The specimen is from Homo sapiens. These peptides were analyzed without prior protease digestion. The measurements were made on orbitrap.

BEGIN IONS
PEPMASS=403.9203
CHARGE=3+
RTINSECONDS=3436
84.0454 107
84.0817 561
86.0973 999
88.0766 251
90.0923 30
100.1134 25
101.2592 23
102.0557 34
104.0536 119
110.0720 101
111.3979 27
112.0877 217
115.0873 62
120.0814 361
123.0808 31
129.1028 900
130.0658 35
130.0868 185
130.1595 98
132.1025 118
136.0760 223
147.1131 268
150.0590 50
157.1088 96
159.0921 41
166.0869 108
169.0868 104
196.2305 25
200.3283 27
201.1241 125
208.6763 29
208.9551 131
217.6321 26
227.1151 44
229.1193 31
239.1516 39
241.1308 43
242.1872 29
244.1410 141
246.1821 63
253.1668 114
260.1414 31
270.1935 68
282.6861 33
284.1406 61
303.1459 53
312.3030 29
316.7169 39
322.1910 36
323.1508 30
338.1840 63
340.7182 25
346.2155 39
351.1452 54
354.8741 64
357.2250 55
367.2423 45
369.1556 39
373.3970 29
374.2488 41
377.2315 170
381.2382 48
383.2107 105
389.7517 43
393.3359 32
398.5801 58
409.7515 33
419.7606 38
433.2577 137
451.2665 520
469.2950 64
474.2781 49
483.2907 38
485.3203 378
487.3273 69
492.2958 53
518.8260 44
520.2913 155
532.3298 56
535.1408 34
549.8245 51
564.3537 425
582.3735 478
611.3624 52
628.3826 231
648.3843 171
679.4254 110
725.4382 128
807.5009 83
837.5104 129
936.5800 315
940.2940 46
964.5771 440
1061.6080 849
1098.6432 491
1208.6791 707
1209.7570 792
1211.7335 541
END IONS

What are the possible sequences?
SRIKPPWVVK (99%)

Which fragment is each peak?
y1 +K 147.11, y2 +V 246.18, y5 +PWV 628.38, y6 +P 725.44, b2 +SR 244.14, b3 +I 357.23, b4 +K 485.32, b5 +P 582.37, b6 +P 679.43, b7++ +W 433.26, b8 +V 964.58, b9++ +V 532.33, y1-H2O 129.10, y1-NH3 130.09, y5-NH3 611.36, b2-NH3 227.12, b5-H2O++ 282.69, b8-NH3++ 474.28, a8 936.58, parent 1209.76, PWV internal 383.21, immonium K-NH3 84.08, immonium L/I 86.10, immonium R-NH3 112.09, immonium W 159.09
Probable co-eluting peptide: LRYSKLYRL (3+, m/z 404.58): y1 132.10, b2 270.19, y3 451.27, b4 520.29, y4 564.35, b5 648.38, y8 1098.64